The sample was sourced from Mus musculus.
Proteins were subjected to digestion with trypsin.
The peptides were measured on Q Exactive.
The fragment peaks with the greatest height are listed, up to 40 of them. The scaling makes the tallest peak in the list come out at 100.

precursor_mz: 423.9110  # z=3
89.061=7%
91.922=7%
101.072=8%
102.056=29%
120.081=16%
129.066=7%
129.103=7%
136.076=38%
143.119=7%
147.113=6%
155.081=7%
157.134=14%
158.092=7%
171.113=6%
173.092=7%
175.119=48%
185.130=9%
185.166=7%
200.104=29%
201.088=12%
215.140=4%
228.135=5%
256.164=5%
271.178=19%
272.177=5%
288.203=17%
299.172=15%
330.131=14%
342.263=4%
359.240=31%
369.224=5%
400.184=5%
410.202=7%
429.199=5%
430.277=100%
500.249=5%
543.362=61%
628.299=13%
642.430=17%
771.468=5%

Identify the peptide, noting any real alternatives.
AGAVAEEVLAAIR - 99%

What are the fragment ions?
a2 101.072, immonium E 102.056, b2 129.066, internal-AV-CO 143.119, internal-LA-CO 157.134, y1-NH3 158.092, internal-AV 171.113, internal-AE-CO 173.092, y1 175.119, internal-LA 185.130, b3 200.104, internal-AE 201.088, internal-GAV 228.135, internal-LAA 256.164, y2-NH3 271.178, y2 288.203, b4 299.172, internal-AEE 330.131, y3 359.240, internal-VAEE 429.199, y4 430.277, y5 543.362, b7 628.299, y6 642.430, y7 771.468

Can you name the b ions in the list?
b2, b3, b4 and b7.

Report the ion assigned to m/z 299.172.
m/z 299.172 corresponds to b4, i.e. the first 4 residues (AGAV), charge 1+.